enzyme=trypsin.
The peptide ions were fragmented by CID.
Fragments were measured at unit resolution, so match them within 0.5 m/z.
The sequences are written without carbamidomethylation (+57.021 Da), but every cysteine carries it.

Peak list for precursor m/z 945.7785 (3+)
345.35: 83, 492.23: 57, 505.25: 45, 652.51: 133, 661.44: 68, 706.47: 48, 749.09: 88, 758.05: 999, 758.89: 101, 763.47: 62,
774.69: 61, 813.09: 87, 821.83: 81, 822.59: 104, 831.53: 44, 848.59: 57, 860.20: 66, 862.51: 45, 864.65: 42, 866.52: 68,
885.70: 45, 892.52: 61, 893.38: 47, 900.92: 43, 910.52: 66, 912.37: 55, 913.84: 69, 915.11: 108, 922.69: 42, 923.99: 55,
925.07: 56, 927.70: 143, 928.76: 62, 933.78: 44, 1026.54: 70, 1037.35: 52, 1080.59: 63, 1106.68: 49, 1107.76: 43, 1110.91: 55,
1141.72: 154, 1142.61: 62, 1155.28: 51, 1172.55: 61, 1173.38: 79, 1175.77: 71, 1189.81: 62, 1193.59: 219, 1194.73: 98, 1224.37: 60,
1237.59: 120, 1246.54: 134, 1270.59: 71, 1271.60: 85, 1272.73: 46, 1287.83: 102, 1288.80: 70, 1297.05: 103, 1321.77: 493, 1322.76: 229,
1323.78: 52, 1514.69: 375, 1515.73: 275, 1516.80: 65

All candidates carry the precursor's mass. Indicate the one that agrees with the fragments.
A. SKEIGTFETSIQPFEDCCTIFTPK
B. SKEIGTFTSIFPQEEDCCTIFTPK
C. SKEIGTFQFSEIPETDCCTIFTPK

A
Matched b and y ions per candidate: 22 for A, 16 for B and 13 for C.

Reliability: 0.99
Identified fragments: 758.05 -> y12++, 1321.77 -> b12, 1514.69 -> y12, 1515.73 -> y12 isotope, 1322.76 -> b12 isotope, 1193.59 -> b11, 1141.72 -> y9, 1246.54 -> y21++ or b21++, 652.51 -> b12-H2O++, 1297.05 -> b22++, 1287.83 -> b22-H2O++, 1194.73 -> b11 isotope, 749.09 -> y12-H2O++, 813.09 -> y13-H2O++, 345.35 -> y3 or b3, 821.83 -> y13++, 1175.77 -> b11-H2O, 1270.59 -> y10, 1026.54 -> y8, 661.44 -> b12++, 866.52 -> y7, 1080.59 -> b10, 1142.61 -> y9 isotope, 1189.81 -> y20++, 763.47 -> b7, 1172.55 -> b20++, 892.52 -> b8, 1110.91 -> y18++, 1037.35 -> y17++, 706.47 -> y6